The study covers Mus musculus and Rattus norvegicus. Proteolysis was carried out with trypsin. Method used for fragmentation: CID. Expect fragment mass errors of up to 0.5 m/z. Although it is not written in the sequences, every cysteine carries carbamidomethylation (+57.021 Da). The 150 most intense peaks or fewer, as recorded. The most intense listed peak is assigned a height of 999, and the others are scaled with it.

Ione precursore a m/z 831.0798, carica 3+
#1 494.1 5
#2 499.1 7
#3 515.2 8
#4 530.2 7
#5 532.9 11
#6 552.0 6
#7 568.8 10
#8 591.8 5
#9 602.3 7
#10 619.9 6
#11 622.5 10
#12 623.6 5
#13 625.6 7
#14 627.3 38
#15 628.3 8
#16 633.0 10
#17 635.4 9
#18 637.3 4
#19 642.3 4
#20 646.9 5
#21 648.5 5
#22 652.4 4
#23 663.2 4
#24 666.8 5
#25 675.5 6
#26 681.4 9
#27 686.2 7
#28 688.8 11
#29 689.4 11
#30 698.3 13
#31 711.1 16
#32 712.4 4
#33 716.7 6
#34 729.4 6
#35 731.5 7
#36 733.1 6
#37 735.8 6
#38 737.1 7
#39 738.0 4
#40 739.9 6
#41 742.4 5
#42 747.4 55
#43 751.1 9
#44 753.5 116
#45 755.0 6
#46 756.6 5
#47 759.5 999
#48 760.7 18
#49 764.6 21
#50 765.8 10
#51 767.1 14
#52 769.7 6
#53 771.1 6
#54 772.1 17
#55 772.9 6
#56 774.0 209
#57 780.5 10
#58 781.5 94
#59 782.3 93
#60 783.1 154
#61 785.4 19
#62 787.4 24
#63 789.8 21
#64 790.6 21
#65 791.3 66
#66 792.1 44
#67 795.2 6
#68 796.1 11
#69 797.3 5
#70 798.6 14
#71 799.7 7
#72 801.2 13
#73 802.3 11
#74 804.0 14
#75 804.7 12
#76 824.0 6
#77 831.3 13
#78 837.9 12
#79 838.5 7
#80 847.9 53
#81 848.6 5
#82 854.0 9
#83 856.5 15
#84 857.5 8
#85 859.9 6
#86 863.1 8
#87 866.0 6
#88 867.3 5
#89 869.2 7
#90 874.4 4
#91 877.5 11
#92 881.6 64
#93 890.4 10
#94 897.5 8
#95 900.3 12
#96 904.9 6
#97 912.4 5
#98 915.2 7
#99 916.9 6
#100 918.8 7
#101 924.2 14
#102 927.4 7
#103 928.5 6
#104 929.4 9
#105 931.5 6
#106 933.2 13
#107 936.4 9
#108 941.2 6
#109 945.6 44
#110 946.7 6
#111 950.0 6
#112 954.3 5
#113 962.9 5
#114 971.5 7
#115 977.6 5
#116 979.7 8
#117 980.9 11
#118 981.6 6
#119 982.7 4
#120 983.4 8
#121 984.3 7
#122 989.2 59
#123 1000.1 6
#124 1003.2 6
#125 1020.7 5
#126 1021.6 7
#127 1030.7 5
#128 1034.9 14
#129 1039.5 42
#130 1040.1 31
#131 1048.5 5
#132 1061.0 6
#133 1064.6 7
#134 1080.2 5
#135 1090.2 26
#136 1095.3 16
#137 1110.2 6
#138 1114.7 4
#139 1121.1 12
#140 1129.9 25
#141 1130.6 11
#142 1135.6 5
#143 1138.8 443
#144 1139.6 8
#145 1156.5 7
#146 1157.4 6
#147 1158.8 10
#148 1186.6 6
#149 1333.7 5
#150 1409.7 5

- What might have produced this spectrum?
  SQPTTSQSLGQLQAHAASAPGSNPR
Estimated probability: 0.99
Not ruled out: none

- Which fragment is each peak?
  627.3: y6 | 628.3: y6 M+1 | 759.5: y23+++ | 774.0: b15-H2O++ | 781.5: y16++ | 783.1: b15++ | 881.6: y18++ | 945.6: y19++ | 989.2: y20++ | 1039.5: y21++ | 1090.2: y22++ | 1138.8: y23++

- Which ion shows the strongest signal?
  m/z 759.5 is y23+++: the last 23 residues (PTTSQSLGQLQAHAASAPGSNPR), charge 3+.

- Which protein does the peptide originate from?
  Isoform 4 of Synaptotagmin-7 (Syt7, Q9R0N7-4, Mus musculus), residues 122 to 146 (other genes whose proteins hold it: 8).